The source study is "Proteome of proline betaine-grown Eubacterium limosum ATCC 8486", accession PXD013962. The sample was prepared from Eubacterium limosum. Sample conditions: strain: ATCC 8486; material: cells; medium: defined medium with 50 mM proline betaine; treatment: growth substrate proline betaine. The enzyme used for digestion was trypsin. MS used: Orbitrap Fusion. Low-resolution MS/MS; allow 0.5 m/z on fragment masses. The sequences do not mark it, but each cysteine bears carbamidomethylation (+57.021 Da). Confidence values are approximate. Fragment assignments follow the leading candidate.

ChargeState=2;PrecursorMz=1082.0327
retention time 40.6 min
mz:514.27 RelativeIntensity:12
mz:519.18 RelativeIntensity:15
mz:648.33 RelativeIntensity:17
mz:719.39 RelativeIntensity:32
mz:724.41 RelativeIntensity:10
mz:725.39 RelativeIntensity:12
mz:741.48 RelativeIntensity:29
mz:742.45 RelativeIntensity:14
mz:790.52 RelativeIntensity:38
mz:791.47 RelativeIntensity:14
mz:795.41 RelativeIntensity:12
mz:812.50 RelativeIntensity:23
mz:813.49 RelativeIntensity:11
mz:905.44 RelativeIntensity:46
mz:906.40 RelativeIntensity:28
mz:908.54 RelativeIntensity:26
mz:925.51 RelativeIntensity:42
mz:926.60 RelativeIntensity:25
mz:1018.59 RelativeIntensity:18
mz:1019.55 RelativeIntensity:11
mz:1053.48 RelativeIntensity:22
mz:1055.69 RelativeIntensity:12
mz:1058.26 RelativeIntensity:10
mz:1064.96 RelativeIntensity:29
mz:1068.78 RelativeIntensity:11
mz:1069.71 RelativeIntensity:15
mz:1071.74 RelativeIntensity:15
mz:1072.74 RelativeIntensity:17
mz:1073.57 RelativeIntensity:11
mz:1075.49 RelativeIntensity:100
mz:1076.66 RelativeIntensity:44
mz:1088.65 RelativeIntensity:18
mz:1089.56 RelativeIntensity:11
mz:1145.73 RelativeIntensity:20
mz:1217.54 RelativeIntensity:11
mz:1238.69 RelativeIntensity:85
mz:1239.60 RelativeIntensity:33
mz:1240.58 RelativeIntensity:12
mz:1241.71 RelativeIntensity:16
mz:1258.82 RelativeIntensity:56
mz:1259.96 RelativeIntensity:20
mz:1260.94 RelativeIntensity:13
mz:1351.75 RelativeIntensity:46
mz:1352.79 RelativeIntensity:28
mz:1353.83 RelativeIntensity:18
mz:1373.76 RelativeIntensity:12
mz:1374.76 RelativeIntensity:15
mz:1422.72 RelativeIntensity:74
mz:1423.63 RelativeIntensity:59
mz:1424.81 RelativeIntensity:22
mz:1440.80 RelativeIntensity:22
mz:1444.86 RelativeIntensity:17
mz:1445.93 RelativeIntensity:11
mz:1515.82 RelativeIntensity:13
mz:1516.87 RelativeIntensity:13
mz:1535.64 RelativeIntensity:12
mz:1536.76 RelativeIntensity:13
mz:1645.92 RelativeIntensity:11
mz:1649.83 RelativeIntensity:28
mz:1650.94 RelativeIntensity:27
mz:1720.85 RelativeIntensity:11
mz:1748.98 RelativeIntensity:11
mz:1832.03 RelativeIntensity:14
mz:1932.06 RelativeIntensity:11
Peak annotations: y5 519.18, y6 +E 648.33, y7 +A 719.39, y8 +A 790.52, y9 +D 905.44, y10 +I 1018.59, y11 +G 1075.49, y12 +Y 1238.69, y13 +L 1351.75, y14 +A 1422.72, y16 +NI 1649.83, y17 +V 1748.98, b5 514.27, b7 +NI 741.48, b8 +A 812.50, b9 +L 925.51, b10 +Y 1088.65, b11 +G 1145.73, b12 +I 1258.82, b13 +D 1373.76, b14 +A 1444.86, b15 +A 1515.82, b19 1932.06, b7-NH3 724.41, b8-NH3 795.41, b9-NH3 908.54, b12-NH3 1241.71, b7 isotope 742.45, y8 isotope 791.47, b8 isotope 813.49, y9 isotope 906.40, b9 isotope 926.60, y10 isotope 1019.55, y11 isotope 1076.66, b10 isotope 1089.56, y12 isotope 1239.60, b12 isotope 1259.96, y13 isotope 1352.79, y14 isotope 1423.63, b14 isotope 1445.93, b15 isotope 1516.87, y16 isotope 1650.94
Top candidate: N(deam)GEIVNIALYGIDAAEGETGR (85%)
Modified residues: deamidation on N1
Chemical formula: C92H147N25O35
Theoretical neutral mass: 2162.0491 Da
Precursor mass error: +0.8 ppm
Explained intensity: 78%
Bonds covered: 13 of 20
Measured neutral mass: 2162.051 Da
Order taken from the database: N1-I4, N6-I7, G17-T19, G20-R21